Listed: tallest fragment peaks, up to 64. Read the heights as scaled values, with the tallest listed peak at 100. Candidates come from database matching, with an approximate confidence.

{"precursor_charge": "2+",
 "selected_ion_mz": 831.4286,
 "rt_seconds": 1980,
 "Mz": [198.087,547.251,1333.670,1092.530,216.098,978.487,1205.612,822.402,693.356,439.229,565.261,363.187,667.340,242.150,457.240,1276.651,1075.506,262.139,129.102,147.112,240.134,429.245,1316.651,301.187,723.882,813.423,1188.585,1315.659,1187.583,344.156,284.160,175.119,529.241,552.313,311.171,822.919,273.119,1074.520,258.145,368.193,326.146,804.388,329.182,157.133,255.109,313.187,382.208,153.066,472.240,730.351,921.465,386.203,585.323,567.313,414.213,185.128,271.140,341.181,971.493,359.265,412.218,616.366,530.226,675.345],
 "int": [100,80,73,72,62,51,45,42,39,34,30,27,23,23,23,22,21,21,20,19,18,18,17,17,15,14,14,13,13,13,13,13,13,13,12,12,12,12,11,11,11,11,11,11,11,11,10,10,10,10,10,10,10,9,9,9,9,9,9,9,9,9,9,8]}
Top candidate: GSALGALNGVEKW(ox)TDK (90%)
PTMs: oxidation on W13; Elemental formula: C72H116N20O25; Theoretical neutral mass: 1660.8420 Da; Precursor error: +0.4 ppm; Explained intensity: 83%; Bond coverage: 13 of 15; Precursor neutral mass: 1660.843 Da
Annotation:
198.087  b3-H2O
547.251  y4-H2O
1333.670  y12
1092.530  y9
216.098  b3
978.487  y8
1205.612  y10
822.402  y6
693.356  y5
439.229  b6-H2O
565.261  y4
363.187  y3
667.340  y12(2+)
242.150  internal ALG
457.240  b6
1276.651  y11
1075.506  y9-NH3
262.139  y2
129.102  y1-H2O
147.112  y1
240.134  internal EK-H2O
429.245  a6
1316.651  y12-NH3
301.187  a4
723.882  y13(2+)
1188.585  y10-NH3
1315.659  y12-H2O
552.313  b7-H2O
311.171  b4-H2O
822.919  precursor-NH3(2+)
1074.520  y9-H2O
258.145  internal EK
368.193  b5-H2O
804.388  y6-H2O
329.182  b4
157.133  internal AL-CO
313.187  internal ALGA
921.465  y7
386.203  b5
185.128  internal AL
271.140  internal NGV
675.345  y5-H2O

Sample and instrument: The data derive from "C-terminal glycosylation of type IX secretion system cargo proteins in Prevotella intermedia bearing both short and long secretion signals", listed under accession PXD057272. The sample was prepared from Prevotella intermedia ATCC 25611 = DSM 20706. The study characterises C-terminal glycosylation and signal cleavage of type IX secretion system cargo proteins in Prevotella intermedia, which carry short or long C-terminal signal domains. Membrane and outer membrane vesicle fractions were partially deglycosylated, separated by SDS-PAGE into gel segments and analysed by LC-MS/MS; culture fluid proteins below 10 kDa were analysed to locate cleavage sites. Recorded for this sample: strain: ATCC 25611; medium: brain-heart infusion and tryptic soy broth with hemin, vitamin K and cysteine; time: 24 h growth. Digestion was done with trypsin. Mass spectrometer used: Orbitrap Fusion Lumos.